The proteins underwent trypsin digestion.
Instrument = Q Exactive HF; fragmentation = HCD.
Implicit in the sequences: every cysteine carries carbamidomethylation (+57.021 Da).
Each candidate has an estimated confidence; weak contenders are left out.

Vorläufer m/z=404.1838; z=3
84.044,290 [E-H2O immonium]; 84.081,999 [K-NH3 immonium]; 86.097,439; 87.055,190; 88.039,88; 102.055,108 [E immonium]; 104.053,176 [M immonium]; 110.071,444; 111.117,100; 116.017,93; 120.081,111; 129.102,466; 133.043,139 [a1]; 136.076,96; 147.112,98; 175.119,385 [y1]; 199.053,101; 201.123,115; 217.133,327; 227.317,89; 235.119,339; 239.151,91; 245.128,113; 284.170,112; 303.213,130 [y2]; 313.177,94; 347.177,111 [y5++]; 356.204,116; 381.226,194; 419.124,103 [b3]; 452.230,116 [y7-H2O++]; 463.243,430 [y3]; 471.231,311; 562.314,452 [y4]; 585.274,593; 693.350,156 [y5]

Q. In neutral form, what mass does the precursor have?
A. Taking the proton mass 1.00728 off the m/z and then multiplying by 3 gives 1209.530 Da.

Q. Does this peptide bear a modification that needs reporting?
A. None.

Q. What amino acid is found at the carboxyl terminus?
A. Arginine (R).

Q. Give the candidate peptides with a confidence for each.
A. CEEVMVCKR, probability 0.99